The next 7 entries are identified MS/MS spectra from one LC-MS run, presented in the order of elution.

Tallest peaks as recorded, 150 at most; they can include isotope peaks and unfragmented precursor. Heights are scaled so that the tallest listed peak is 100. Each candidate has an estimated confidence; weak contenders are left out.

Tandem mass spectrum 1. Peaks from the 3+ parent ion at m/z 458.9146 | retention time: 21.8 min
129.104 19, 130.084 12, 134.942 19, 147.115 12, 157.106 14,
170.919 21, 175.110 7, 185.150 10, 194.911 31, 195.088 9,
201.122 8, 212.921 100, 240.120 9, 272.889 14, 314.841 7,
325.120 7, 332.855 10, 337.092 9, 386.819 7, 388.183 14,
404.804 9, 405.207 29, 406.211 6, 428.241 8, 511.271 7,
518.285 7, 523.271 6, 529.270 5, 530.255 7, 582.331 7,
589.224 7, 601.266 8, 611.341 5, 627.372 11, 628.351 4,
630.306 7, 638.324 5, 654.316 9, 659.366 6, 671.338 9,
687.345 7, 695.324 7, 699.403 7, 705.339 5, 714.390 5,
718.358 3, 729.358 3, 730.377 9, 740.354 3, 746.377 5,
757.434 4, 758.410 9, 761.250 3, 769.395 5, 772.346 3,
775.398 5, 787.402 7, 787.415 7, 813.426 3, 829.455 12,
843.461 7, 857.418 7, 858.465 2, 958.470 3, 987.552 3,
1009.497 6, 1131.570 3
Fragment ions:
  147.12 y1 +K
  405.21 y4 +SGN
  518.29 y5 +L
  638.32 y13²⁺
  628.35 b6
  130.08 y1-NH3
  388.18 y4-NH3
  730.38 y8-NH3
  769.40 b8-NH3
  129.10 a2
  406.21 y4 M+1
Peptide matches:
  VGDRVTASALSGNK (confidence 0.90)
Modified residues: none | Species: Corynebacterium glutamicum | Neutral mass: 1373.722 Da

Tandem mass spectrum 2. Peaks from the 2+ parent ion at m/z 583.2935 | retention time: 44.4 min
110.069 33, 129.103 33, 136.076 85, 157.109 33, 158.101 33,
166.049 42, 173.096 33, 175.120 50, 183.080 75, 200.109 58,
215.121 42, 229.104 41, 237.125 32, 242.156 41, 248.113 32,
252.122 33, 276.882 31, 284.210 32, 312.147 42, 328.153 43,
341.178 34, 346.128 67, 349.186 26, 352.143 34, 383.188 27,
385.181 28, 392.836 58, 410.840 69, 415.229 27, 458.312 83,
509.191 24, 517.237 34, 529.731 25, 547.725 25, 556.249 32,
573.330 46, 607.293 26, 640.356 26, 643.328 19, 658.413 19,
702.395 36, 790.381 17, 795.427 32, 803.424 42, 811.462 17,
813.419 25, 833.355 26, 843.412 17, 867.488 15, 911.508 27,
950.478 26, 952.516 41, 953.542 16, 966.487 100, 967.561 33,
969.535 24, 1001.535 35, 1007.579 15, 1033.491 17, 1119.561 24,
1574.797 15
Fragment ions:
  175.12 y1 +R
  458.31 y4 +LLG
  573.33 y5 +D
  803.42 y7 +TE
  966.49 y8 +Y
  157.11 y1-H2O
  183.08 b2-NH3
  509.19 internal YTED
  136.08 imm(Y)
Peptide matches:
  AQYTEDLLGR (confidence 0.99)
Modified residues: none | Species: Corynebacterium glutamicum | Neutral mass: 1164.572 Da

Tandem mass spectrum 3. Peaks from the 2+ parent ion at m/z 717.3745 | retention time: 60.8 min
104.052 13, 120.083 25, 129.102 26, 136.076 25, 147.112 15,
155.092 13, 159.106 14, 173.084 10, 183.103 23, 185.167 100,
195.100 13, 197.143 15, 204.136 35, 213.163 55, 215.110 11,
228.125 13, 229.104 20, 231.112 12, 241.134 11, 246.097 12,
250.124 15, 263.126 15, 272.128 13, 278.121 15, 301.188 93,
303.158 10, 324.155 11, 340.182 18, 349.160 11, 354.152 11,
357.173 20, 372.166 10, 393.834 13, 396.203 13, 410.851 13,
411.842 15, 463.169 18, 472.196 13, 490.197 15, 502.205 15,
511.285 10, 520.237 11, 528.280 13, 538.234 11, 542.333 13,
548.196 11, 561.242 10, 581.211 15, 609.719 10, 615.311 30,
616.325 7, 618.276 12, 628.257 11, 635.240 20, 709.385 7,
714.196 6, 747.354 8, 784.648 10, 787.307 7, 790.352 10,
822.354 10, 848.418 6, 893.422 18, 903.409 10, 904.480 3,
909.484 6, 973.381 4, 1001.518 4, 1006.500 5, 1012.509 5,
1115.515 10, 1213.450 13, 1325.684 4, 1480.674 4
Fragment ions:
  147.11 y1 +K
  204.14 y2 +G
  301.19 y3 +P
  542.33 y6 +AGI
  213.16 b2 +VL
  615.31 b6
  129.10 y1-H2O
  185.17 a2
  104.05 imm(M)
  136.08 imm(Y)
Peptide matches:
  VLVGDMNYAGIPGK (confidence 0.90)
Modified residues: none | Species: Corynebacterium glutamicum | Neutral mass: 1432.734 Da

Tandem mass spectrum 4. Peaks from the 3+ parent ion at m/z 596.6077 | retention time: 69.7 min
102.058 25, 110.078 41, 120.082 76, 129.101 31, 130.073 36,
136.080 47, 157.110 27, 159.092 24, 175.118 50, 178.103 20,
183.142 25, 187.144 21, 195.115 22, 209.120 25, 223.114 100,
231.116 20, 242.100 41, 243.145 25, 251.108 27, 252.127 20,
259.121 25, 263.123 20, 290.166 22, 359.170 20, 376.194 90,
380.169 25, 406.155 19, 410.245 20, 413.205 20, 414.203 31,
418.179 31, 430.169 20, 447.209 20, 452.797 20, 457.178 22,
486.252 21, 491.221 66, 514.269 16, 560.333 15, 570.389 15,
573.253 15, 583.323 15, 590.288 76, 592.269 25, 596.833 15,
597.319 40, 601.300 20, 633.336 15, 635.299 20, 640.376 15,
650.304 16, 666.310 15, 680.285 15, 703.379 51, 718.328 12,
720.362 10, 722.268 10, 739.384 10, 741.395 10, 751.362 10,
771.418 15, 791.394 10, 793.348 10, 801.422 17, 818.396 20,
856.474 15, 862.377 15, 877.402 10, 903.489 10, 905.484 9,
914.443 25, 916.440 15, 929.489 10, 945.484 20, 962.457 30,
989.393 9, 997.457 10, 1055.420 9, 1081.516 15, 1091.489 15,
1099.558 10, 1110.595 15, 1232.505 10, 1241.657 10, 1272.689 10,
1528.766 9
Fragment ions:
  175.12 y1 +R
  376.19 y3 +NS
  491.22 y4 +D
  590.29 y5 +V
  703.38 y6 +L
  818.40 y7 +D
  962.46 y9 +GS
  157.11 y1-H2O
  359.17 y3-NH3
  573.25 y5-NH3
  1091.49 y10-H2O
  120.08 imm(F)
Peptide matches:
  SYEGLEFGSDLVDNSR (confidence 0.90)
Modified residues: none | Species: Corynebacterium glutamicum | Neutral mass: 1786.801 Da

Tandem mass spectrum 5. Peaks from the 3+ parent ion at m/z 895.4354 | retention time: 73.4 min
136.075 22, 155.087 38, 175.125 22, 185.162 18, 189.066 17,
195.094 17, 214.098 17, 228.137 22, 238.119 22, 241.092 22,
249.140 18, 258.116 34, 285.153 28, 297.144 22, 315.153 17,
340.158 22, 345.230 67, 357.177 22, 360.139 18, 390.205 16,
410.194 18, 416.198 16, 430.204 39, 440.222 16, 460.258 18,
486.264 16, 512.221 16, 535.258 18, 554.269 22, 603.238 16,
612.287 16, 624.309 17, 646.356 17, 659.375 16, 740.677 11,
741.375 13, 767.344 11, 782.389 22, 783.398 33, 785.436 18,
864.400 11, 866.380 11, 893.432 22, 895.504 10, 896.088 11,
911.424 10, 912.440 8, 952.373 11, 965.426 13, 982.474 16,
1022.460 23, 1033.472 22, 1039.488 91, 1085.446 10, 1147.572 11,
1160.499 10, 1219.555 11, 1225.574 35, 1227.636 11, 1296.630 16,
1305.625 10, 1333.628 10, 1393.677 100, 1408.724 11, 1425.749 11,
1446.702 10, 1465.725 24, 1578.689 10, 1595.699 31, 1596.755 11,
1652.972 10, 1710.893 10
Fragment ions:
  345.23 y3 +AVR
  460.26 y4 +D
  782.39 y7 +HGQ
  911.42 y8 +E
  982.47 y9 +A
  1039.49 y10 +G
  1225.57 y11 +W
  1296.63 y12 +A
  1393.68 y13 +P
  893.43 y8-H2O
  965.43 y9-NH3
  1022.46 y10-NH3
  1446.70 y14-H2O
  1578.69 y15-NH3
  357.18 internal QEV
  416.20 internal NLGM
  136.08 imm(Y)
Peptide matches:
  ATQEVLYNLGMAPAWGAEHGQDAVR (confidence 0.90)
Modified residues: none | Species: Corynebacterium glutamicum | Neutral mass: 2683.284 Da

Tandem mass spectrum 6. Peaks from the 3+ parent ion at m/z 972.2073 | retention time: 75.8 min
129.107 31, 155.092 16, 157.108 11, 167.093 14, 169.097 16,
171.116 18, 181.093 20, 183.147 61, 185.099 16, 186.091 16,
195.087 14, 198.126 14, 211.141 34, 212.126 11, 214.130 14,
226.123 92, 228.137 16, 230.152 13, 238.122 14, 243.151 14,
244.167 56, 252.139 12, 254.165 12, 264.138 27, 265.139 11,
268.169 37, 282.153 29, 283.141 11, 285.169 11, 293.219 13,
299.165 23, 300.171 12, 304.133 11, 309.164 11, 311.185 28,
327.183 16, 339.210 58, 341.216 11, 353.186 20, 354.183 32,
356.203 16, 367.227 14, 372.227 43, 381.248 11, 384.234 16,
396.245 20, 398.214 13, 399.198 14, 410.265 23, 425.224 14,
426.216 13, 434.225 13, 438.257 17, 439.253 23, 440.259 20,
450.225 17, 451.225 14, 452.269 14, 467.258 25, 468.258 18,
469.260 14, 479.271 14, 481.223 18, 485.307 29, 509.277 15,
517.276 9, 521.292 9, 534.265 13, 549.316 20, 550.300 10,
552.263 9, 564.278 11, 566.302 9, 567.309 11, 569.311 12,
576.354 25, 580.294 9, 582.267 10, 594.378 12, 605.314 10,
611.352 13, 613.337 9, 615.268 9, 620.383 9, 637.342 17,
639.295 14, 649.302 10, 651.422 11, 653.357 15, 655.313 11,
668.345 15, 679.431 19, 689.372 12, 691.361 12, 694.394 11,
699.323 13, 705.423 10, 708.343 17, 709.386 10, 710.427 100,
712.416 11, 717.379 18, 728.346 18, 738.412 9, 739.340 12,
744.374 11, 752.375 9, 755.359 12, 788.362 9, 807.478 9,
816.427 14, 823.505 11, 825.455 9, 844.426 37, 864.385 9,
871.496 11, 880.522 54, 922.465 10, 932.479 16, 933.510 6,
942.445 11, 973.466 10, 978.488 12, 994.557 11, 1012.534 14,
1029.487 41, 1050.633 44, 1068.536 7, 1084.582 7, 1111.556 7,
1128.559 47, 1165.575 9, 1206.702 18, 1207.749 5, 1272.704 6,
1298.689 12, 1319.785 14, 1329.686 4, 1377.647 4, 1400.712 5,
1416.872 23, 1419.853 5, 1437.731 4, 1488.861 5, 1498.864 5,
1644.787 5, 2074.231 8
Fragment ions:
  244.17 y2 +PK
  372.23 y4 +GA
  485.31 y5 +I
  710.43 y7 +PQ
  823.51 y8 +L
  880.52 y9 +G
  1050.63 y11 +GL
  1206.70 y13 +GV
  1319.79 y14 +I
  1416.87 y15 +P
  230.15 b2 +TK
  844.43 b9
  1029.49 b11 +GQ
  1128.56 b12 +V
  1298.69 y28-H2O²⁺
  1111.56 b12-NH3
  655.31 b14-NH3²⁺
  816.43 a9
  228.14 internal AVG
  381.25 internal LGLP
Peptide matches:
  TKAGDNSAVGQVPTTAPIGVGLGLPQIGAPK (confidence 0.90)
Modified residues: none | Species: Corynebacterium glutamicum | Neutral mass: 2913.600 Da

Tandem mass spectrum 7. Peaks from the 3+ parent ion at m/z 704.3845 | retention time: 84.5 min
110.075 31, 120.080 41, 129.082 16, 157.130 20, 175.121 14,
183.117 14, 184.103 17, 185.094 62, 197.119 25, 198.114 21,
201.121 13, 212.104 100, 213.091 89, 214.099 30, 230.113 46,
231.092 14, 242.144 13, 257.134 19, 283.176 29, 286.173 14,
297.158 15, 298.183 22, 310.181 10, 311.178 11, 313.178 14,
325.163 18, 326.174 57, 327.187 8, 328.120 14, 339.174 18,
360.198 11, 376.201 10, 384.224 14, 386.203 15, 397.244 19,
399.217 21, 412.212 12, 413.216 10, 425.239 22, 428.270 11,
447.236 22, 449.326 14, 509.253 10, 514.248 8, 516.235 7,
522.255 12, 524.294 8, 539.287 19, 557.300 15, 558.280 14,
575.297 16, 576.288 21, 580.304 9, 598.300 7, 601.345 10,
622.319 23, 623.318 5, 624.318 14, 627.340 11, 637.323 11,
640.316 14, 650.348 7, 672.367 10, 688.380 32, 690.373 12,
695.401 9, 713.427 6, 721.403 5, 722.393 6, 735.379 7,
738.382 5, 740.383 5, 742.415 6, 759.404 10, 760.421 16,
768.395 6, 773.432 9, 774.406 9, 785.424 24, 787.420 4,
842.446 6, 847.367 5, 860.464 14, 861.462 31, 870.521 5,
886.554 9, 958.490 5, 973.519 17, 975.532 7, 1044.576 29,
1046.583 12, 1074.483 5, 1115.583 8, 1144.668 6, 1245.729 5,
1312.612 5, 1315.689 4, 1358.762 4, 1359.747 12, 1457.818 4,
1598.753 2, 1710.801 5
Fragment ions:
  376.20 y4
  447.24 y5 +A
  575.30 y6 +Q
  688.38 y7 +I
  759.40 y8 +A
  860.46 y9 +T
  1044.58 y11 +AI
  1358.76 y14 +NTV
  1457.82 y15 +V
  230.11 b3 +GAT
  842.45 y9-H2O
  212.10 b3-H2O
  311.18 b4-H2O
Peptide matches:
  GATVPDIVNTVAITAIQAGGRS (confidence 0.90)
Modified residues: none | Species: Corynebacterium glutamicum | Neutral mass: 2110.132 Da

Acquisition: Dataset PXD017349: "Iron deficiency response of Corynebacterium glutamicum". Species: Corynebacterium glutamicum ATCC 13032. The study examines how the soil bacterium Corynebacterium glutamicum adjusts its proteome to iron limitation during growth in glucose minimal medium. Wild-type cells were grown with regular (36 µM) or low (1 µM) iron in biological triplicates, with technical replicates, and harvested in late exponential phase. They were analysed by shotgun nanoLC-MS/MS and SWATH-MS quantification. Sample conditions: strain: ATCC 13032; genotype: wild type; material: cells; medium: glucose minimal medium; time: late exponential phase; treatment: regular iron; dose: 36 µM iron. Proteins were subjected to digestion with trypsin. Mass spectrometer: TripleTOF 6600.